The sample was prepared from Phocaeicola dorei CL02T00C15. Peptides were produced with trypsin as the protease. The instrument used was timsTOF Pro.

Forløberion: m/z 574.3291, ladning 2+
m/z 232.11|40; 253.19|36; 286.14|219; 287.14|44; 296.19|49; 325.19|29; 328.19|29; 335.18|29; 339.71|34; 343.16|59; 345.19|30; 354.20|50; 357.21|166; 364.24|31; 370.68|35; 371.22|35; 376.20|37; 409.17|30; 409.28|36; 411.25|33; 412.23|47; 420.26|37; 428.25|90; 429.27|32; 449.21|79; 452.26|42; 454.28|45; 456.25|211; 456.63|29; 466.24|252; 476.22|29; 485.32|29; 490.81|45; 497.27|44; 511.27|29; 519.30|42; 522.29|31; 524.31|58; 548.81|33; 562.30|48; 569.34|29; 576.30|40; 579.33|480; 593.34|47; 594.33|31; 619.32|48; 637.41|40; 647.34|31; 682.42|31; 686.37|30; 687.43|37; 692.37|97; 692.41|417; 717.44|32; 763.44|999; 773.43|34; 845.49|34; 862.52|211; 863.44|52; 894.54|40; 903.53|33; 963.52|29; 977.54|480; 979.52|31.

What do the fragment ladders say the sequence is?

The precursor has m/z 574.3291 and charge 2+, which gives a neutral mass of 1146.644 Da.

Reading from the C-terminal end, the y series starts at water plus a proton (19.018):
y 466.24: +447.22 = a gap of unknown composition
y 579.33: +113.09 = L/I
y 692.41: +113.08 = L/I
y 763.44: +71.03 = A
y 862.52: +99.08 = V
y 977.54: +115.02 = D
Last y -> MH+ (whole peptide): 170.11 = maybe A + V, or G + L/I; order not shown

b series, N-terminal residue first, counted from a proton (1.007):
b 286.14: +285.13 = maybe E + R, or V + W; order not shown
b 456.25: +170.11 = maybe A + V, or G + L/I; order not shown
b 682.42: +226.17 = maybe L/I + L/I
b 845.49: +163.07 = Y
Between the last b ion and the whole peptide (MH+ - H2O): 284.15 = maybe Q + R; order not shown

That gives [gap 170.11]DVALLY[gap 284.15]; these steps do not settle the rest. L stands for leucine or isoleucine, which have the same mass.

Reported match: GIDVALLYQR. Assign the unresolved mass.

Gap 170.11 -> GI (170.106)
Gap 284.15 -> QR (284.160)
Calculated mass 1146.640 Da; observed 1146.644 Da.

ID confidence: firm
What each peak is: {"b3": 286.14, "internal-IDV": 328.19, "a5": 428.25, "y3-NH3": 449.21, "b5": 456.25, "y3": 466.24, "y4-NH3": 562.30, "y4": 579.33, "b7": 682.42, "y5": 692.41, "y6": 763.44, "b8": 845.49, "y7": 862.52, "y8": 977.54}